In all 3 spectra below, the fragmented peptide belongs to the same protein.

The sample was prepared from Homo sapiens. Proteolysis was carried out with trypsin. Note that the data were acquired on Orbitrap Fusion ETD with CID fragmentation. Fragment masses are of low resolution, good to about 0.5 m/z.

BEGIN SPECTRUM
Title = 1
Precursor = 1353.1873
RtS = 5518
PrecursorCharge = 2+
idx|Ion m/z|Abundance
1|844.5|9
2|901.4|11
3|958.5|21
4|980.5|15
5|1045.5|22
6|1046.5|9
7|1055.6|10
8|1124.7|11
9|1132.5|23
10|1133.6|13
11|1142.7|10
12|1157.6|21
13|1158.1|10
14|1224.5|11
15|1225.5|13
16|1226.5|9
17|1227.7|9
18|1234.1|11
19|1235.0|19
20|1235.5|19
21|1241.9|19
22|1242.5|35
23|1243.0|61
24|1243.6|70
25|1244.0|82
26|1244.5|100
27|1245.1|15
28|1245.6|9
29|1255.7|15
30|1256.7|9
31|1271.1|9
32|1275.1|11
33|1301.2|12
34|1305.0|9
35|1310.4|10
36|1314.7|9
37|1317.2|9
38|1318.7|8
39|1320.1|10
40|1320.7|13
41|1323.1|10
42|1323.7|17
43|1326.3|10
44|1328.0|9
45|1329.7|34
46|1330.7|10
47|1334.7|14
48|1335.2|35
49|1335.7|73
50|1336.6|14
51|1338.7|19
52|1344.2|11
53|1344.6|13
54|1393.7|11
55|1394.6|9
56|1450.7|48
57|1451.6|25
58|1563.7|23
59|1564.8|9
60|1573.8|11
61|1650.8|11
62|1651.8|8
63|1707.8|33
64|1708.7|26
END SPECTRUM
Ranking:
* (itraq8)-SSSK(itraq8)GSLGGGFSSGGFSGGSFSR - 99%
Interpreted peaks: y8 at 844.5 | y9 at 901.4 | y10 at 958.5 | b4-H2O at 980.5 | y11 at 1045.5 | y11 M+1 at 1046.5 | b5 at 1055.6 | b6-H2O at 1124.7 | y12 at 1132.5 | y12 M+1 at 1133.6 | b6 at 1142.7 | y22 2+ at 1157.6 | b7 at 1255.7 | b7 M+1 at 1256.7 | precursor-H2O 2+ at 1344.2 | y15 at 1393.7 | y15 M+1 at 1394.6 | y16 at 1450.7 | y16 M+1 at 1451.6 | y17 at 1563.7 | y17 M+1 at 1564.8 | b11 at 1573.8 | y18 at 1650.8 | y18 M+1 at 1651.8 | y19 at 1707.8 | y19 M+1 at 1708.7

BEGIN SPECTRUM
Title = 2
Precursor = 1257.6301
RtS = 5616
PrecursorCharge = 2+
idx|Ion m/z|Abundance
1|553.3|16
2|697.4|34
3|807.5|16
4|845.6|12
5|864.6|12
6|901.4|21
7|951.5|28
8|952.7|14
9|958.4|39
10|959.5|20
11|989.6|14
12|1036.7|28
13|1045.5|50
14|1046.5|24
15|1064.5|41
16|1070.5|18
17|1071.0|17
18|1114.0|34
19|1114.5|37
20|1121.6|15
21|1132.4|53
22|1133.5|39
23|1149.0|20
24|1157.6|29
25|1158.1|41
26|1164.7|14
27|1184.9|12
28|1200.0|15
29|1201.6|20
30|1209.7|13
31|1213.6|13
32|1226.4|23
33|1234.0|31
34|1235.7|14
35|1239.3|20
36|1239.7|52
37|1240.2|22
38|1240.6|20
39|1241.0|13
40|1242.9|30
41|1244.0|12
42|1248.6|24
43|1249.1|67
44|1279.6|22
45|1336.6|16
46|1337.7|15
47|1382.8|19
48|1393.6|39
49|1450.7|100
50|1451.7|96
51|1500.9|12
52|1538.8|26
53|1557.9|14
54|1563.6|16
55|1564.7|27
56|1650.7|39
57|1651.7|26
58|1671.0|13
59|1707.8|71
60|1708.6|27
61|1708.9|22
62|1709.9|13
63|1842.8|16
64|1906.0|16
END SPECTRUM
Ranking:
* ISSSK(itraq8)GSLGGGFSSGGFSGGSFSR - 99%
Interpreted peaks: y5 at 553.3 | y7 at 697.4 | b5 at 807.5 | b6 at 864.6 | y9 at 901.4 | b7 at 951.5 | b7 M+1 at 952.7 | y10 at 958.4 | y10 M+1 at 959.5 | a8 at 1036.7 | y11 at 1045.5 | y11 M+1 at 1046.5 | b8 at 1064.5 | y20 2+ at 1070.5 | y21 2+ at 1114.0 | b9 at 1121.6 | y12 at 1132.4 | y12 M+1 at 1133.5 | y22 2+ at 1157.6 | b11 at 1235.7 | precursor-H2O 2+ at 1249.1 | y13 at 1279.6 | y14 at 1336.6 | y14 M+1 at 1337.7 | b12 at 1382.8 | y15 at 1393.6 | y16 at 1450.7 | y16 M+1 at 1451.7 | b14-H2O at 1538.8 | y17 at 1563.6 | y18 at 1650.7 | y18 M+1 at 1651.7 | y19 at 1707.8

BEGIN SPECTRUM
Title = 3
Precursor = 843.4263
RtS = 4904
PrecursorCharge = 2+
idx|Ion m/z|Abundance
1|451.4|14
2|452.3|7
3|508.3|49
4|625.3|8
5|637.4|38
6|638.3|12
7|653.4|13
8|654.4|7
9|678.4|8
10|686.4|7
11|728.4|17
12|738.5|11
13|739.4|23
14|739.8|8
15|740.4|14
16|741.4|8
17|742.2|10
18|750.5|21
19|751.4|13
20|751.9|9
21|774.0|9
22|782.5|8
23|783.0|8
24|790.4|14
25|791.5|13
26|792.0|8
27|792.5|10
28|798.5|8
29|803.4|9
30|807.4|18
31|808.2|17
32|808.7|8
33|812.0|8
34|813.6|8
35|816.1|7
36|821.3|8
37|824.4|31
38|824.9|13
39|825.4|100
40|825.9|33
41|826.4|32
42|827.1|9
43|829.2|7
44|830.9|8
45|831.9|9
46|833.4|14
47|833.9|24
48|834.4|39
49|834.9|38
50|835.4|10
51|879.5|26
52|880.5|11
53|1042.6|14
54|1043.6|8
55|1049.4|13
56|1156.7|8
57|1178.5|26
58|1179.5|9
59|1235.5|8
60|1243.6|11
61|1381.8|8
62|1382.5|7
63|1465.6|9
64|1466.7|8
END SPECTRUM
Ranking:
* ALEESNYELEGK(itraq8) - 99%
Interpreted peaks: y1 at 451.4 | y2 at 508.3 | y3 at 637.4 | y3 M+1 at 638.3 | y4 at 750.5 | y4 M+1 at 751.4 | b7-NH3 at 790.4 | b7 at 807.4 | precursor-H2O 2+ at 834.4 | y5 at 879.5 | y5 M+1 at 880.5 | y6 at 1042.6 | y6 M+1 at 1043.6 | b9 at 1049.4 | y7 at 1156.7 | b10 at 1178.5 | b10 M+1 at 1179.5 | b11 at 1235.5 | y8 at 1243.6

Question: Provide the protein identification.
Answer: Keratin, type I cytoskeletal 10 (KRT10, P13645).

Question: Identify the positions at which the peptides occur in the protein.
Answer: ISSSKGSLGGGFSSGGFSGGSFSR (36-59), SSSKGSLGGGFSSGGFSGGSFSR (37-59), ALEESNYELEGK (166-177).

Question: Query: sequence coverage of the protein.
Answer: In residues: 36 of 584, or 6%.